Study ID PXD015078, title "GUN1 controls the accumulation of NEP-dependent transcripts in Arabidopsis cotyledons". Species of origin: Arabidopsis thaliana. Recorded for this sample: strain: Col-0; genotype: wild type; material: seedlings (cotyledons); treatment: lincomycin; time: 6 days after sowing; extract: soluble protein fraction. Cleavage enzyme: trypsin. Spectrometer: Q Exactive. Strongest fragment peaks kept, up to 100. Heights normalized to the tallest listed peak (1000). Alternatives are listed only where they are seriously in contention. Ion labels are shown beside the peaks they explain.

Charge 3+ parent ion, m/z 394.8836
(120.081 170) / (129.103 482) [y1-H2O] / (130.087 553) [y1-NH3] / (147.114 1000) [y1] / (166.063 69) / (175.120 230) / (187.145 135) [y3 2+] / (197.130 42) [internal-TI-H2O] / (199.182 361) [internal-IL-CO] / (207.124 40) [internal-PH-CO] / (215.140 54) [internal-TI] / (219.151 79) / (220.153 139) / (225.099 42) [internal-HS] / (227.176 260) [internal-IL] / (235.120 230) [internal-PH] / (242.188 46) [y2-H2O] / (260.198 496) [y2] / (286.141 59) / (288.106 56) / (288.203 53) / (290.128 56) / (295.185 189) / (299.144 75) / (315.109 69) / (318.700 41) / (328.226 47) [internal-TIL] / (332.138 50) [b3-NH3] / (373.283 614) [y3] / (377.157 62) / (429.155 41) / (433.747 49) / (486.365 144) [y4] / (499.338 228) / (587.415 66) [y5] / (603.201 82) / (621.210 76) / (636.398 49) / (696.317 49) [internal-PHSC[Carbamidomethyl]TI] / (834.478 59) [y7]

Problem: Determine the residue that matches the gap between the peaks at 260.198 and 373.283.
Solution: With a residue mass of 113.084, leucine or isoleucine (L/I) matches the gap of 113.085.

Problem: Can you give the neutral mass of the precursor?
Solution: From (m/z − 1.00728) × 3 we get 1181.629 Da.

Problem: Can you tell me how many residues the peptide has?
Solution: The peptide has 10 residues.

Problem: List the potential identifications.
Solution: NPHSC[Carbamidomethyl]TILIK [firm, 99%]

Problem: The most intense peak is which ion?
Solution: m/z 147.114 corresponds to y1, i.e. the last residue (K), charge 1+.

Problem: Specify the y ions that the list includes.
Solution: y1, y2, y3, y4, y5 and y7.